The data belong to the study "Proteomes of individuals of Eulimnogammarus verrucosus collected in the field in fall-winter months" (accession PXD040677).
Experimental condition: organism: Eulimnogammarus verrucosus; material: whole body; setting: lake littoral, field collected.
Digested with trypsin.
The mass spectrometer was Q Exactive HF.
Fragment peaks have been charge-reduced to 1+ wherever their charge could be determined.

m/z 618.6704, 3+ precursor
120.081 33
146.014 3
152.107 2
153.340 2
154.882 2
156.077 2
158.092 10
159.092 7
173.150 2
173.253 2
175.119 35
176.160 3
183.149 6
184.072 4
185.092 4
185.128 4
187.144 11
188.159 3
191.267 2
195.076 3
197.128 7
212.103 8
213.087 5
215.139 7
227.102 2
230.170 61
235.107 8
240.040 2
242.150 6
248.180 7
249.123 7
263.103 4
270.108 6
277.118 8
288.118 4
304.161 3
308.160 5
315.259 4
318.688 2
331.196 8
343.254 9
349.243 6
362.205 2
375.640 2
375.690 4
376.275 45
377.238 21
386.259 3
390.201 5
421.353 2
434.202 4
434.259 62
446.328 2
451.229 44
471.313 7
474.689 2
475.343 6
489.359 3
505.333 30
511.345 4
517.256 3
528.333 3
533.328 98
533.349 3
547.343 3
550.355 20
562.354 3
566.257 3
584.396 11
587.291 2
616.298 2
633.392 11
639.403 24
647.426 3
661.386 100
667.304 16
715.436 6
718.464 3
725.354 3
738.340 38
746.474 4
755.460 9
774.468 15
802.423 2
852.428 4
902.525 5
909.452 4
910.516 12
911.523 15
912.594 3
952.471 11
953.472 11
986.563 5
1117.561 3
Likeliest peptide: (tmt)-FGVQLQTIATDFER (prob. 0.99)
Mods: a TMT 6/10/11-plex tag on the N-terminus | Elemental formula: C81[13C]4H133N20[15N]O25 | Precursor mass error: +0.4 ppm | Explained intensity: 67% | Backbone bonds with an ion: 12 of 13 | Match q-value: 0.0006 | Observed mass: 1852.989 Da
Peak assignments:
661.386	b4+
533.328	b3+
434.259	b2+
230.170	intact tag
451.229	y3+
738.340	y6+
175.119	y1+
120.081	Imm-F
505.333	a3+
377.238	b1+
667.304	y5+
774.468	b5+
633.392	a4+
187.144	internal TI-CO
953.472	y8+ iso1
952.471	y8+
158.092	y1-NH3+
277.118	internal FE
235.107	internal DF-CO
197.128	internal TI-H2O
249.123	internal FE-CO
215.139	internal TI
270.108	internal ATD-H2O
349.243	a1+
242.150	internal QL
902.525	b6+
746.474	a5+
185.128	internal IA
434.202	y3-NH3+
288.118	internal ATD
263.103	internal DF
566.257	y4+
304.161	y2+